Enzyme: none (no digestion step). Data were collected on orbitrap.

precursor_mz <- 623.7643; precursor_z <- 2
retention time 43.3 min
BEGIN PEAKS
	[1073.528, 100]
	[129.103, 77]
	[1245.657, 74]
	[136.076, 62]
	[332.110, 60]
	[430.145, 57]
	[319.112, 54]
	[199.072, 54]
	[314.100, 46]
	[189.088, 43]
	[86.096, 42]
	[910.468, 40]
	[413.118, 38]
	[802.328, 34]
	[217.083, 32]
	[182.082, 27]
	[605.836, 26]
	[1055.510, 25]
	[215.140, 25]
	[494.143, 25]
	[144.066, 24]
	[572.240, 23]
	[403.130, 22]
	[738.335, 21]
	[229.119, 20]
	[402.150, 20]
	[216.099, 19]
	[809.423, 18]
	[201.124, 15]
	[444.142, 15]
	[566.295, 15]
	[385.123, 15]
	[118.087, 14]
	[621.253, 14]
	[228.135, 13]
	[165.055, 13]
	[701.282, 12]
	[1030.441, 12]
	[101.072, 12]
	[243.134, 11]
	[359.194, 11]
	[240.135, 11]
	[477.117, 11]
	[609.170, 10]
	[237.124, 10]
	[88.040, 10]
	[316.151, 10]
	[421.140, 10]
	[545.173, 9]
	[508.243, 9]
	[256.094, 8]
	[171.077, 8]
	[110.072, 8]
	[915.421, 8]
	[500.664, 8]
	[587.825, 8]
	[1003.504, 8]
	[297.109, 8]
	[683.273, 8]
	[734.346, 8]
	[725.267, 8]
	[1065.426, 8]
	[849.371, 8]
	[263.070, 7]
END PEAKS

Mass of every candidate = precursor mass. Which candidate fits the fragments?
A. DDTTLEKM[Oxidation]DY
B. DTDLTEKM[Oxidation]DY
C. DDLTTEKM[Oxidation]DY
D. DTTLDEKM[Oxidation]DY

B = DTDLTEKM[Oxidation]DY. Matches among the b and y ions: 8 for A, 10 for B, 7 for C and 8 for D.

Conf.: very strong, 99%
Peaks accounted for:
ion	m/z
y1 +Y	182.082
y2 +D	297.109
y3 +M[Oxidation]	444.142
y4 +K	572.240
y5 +E	701.282
y6 +T	802.328
y7 +L	915.421
y8 +D	1030.441
b2 +DT	217.083
b3 +D	332.110
y4-64	508.243
y5-18	683.273
y6-64	738.335
b2-18	199.072
b3-18	314.100
a1	88.040
a2	189.088
internal TEK	359.194
L/I immonium	86.096
Y immonium	136.076